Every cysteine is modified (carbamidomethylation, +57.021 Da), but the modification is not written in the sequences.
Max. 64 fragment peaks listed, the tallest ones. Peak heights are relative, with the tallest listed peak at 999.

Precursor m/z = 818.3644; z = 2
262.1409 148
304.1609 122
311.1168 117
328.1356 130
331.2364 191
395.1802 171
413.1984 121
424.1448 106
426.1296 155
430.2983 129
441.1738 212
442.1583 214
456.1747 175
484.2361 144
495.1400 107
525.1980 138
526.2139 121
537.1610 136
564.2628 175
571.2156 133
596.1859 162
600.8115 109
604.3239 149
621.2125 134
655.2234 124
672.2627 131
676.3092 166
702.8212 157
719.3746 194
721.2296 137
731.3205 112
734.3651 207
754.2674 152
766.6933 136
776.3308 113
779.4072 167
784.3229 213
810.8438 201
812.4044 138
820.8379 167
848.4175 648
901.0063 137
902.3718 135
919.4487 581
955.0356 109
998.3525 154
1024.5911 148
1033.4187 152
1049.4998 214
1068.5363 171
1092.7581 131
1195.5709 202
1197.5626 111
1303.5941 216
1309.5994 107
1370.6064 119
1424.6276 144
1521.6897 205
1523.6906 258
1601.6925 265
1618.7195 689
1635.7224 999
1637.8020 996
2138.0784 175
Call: NPDNEFANMWIER, probability 99%
Modified residues: none
Error: -0.3 ppm
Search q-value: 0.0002
Measured neutral mass: 1634.714 Da
Peak identities:
262.1409 148 unassigned
304.1609 122 y2
311.1168 117 unassigned
328.1356 130 unassigned
331.2364 191 unassigned
395.1802 171 unassigned
413.1984 121 unassigned
424.1448 106 b4-17
426.1296 155 unassigned
430.2983 129 unassigned
441.1738 212 b4
442.1583 214 unassigned
456.1747 175 internal-PDNE
484.2361 144 unassigned
495.1400 107 unassigned
525.1980 138 unassigned
526.2139 121 unassigned
537.1610 136 unassigned
564.2628 175 unassigned
571.2156 133 unassigned
596.1859 162 unassigned
600.8115 109 unassigned
604.3239 149 unassigned
621.2125 134 unassigned
655.2234 124 unassigned
672.2627 131 unassigned
676.3092 166 unassigned
702.8212 157 unassigned
719.3746 194 unassigned
721.2296 137 unassigned
731.3205 112 unassigned
734.3651 207 y5
754.2674 152 unassigned
766.6933 136 unassigned
776.3308 113 unassigned
779.4072 167 unassigned
784.3229 213 unassigned
810.8438 201 unassigned
812.4044 138 unassigned
820.8379 167 unassigned
848.4175 648 y6
901.0063 137 unassigned
902.3718 135 b8
919.4487 581 y7
955.0356 109 unassigned
998.3525 154 unassigned
1024.5911 148 unassigned
1033.4187 152 b9
1049.4998 214 y8-17
1068.5363 171 unassigned
1092.7581 131 unassigned
1195.5709 202 y9
1197.5626 111 unassigned
1303.5941 216 unassigned
1309.5994 107 y10
1370.6064 119 unassigned
1424.6276 144 y11
1521.6897 205 y12
1523.6906 258 unassigned
1601.6925 265 unassigned
1618.7195 689 unassigned
1635.7224 999 precursor
1637.8020 996 unassigned
2138.0784 175 unassigned

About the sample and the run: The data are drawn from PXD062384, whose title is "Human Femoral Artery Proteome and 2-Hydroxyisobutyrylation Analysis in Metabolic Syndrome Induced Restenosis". The analysed material came from Homo sapiens. The protein sample was treated with trypsin for digestion. The peptides were measured on timsTOF Pro. Where isotope peaks gave a fragment's charge, it was converted to its singly charged m/z.